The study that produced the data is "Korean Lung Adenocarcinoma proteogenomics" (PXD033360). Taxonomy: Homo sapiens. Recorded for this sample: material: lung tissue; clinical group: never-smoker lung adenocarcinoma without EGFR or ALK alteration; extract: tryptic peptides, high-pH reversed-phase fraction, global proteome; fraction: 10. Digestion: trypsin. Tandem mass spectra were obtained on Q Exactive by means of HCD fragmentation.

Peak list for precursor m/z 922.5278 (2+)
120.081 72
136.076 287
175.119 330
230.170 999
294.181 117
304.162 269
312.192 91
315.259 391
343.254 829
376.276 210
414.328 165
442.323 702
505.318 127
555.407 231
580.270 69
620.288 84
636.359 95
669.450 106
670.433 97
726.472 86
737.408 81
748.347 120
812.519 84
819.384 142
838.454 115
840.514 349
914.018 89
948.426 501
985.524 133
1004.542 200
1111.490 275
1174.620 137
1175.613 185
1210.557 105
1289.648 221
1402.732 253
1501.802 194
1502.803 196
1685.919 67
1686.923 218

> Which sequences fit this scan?
1. (+229.16)-LVINGNPITIFQ(+0.98)ER (98%)

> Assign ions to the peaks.
y1 +R = 175.12; y2 +E = 304.16; y4 +FQ(+0.98) = 580.27; y8 = 1004.54; y10 +GN = 1175.61; y11 +N = 1289.65; y12 +I = 1402.73; y13 +V = 1501.80; b1 +(+229.16)-L = 343.25; b2 +V = 442.32; b3 +I = 555.41; b4 +N = 669.45; b5 +G = 726.47; b6 +N = 840.51; a1 = 315.26; a2 = 414.33; a6 = 812.52; p-NH3^2 = 914.02; internal PIT-H2O = 294.18; internal PIT = 312.19; immonium F = 120.08; whole tag = 230.17; y13 M+1 = 1502.80

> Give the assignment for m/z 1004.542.
It is y8 at m/z 1004.542: the last 8 residues (PITIFQER), charge 1+.

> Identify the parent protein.
Glyceraldehyde-3-phosphate dehydrogenase (GAPDH, P04406), residues 67 to 80.

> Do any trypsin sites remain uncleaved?
No missed cleavages.

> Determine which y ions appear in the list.
y1, y2, y4, y8, y10, y11, y12 and y13.